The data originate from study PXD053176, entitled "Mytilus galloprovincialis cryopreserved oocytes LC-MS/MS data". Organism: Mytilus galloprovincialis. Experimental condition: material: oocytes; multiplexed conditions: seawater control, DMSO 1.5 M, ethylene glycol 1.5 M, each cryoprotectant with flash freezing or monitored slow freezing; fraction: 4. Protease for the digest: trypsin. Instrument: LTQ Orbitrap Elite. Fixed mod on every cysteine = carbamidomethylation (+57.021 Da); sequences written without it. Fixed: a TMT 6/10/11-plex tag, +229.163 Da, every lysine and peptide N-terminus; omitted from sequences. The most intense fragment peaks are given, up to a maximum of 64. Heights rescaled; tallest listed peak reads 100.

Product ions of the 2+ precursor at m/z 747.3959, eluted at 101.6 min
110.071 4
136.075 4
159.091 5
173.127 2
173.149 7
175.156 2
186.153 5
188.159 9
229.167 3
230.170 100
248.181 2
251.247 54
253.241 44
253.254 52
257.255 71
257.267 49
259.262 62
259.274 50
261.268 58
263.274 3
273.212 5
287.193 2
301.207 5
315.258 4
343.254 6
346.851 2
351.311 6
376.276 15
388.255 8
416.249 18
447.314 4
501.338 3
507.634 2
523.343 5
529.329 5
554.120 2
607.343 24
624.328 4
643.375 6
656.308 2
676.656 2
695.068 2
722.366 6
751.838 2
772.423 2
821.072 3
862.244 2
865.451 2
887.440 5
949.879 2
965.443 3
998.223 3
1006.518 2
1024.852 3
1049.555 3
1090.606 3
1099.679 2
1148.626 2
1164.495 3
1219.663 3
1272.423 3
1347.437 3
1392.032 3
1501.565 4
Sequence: WINEN(deam)CAK (fairly high)
Elemental formula: C60[13C]8H106N14[15N]2O19S
Theoretical neutral mass: 1492.7750 Da
Precursor mass error: +1.5 ppm
Explained intensity: 26%
Cleavages seen: 7 of 7
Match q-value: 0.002
From protein: Adenosylhomocysteinase (MGAL_10B091492, A0A8B6DSL8)
Taxon: Mytilus galloprovincialis
Measured neutral mass: 1492.777 Da
Peak identities:
110.071 4 ?
136.075 4 ?
159.091 5 imm W
173.127 2 ?
173.149 7 ?
175.156 2 ?
186.153 5 ?
188.159 9 ?
229.167 3 ?
230.170 100 intact tag
248.181 2 ?
251.247 54 ?
253.241 44 ?
253.254 52 ?
257.255 71 ?
257.267 49 ?
259.262 62 ?
259.274 50 ?
261.268 58 ?
263.274 3 ?
273.212 5 ?
287.193 2 ?
301.207 5 ?
315.258 4 ?
343.254 6 ?
346.851 2 ?
351.311 6 ?
376.276 15 y1
388.255 8 a1
416.249 18 b1
447.314 4 y2
501.338 3 a2
507.634 2 ?
523.343 5 ?
529.329 5 b2
554.120 2 ?
607.343 24 y3
624.328 4 ?
643.375 6 b3
656.308 2 ?
676.656 2 ?
695.068 2 ?
722.366 6 y4
751.838 2 ?
772.423 2 b4
821.072 3 ?
862.244 2 ?
865.451 2 ?
887.440 5 b5
949.879 2 ?
965.443 3 y6
998.223 3 ?
1006.518 2 ?
1024.852 3 ?
1049.555 3 ?
1090.606 3 ?
1099.679 2 ?
1148.626 2 ?
1164.495 3 ?
1219.663 3 ?
1272.423 3 ?
1347.437 3 ?
1392.032 3 ?
1501.565 4 ?